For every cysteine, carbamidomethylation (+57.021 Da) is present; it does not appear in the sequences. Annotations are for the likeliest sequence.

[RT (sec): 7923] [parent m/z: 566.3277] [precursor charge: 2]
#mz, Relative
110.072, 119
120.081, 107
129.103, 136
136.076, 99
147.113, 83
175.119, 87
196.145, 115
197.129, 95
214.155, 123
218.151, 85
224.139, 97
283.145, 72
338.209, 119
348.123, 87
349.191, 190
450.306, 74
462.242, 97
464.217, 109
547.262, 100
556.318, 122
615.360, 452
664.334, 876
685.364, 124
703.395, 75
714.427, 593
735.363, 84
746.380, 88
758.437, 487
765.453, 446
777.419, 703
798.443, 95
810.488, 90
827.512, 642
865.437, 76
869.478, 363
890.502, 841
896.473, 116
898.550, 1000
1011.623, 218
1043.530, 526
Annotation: 129.10 (y1-H2O) | 147.11 (y1) | 214.16 (a2) | 218.15 (y2) | 224.14 (b2-H2O) | 338.21 (b3-NH3) | 348.12 (int. TDM) | 349.19 (y3) | 450.31 (b4-H2O) | 464.22 (y4) | 664.33 (y6) | 765.45 (b7-H2O) | 777.42 (y7) | 890.50 (y8)
Candidates:
  QLLLVTDMAK: 99%
Chemical formula: C50H90N12O15S | Share of listed intensity explained: 40% | Source protein: Vesicle-fusing ATPase (BN1205_009910, B9PVD8) | Residues: 711-720 | Organism: Toxoplasma gondii | Measured neutral mass: 1130.641 Da | Order taken from the database: Q1-L2, V5-T6

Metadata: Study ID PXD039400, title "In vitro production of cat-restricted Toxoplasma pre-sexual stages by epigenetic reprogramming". Species listed for the study: Homo sapiens and Toxoplasma gondii RH. Sample details: strain: RH AP2XII-1 mAID / AP2XI-2 mAID; material: infected human foreskin fibroblast cells; genotype: AP2XII-1 and AP2XI-2 conditional double knockdown (auxin-inducible degron); treatment: indole-3-acetic acid (AP2 depletion); time: 48 h; medium: DMEM with 10% fetal bovine serum. Protein cleavage by trypsin. These spectra were measured on Q Exactive HF.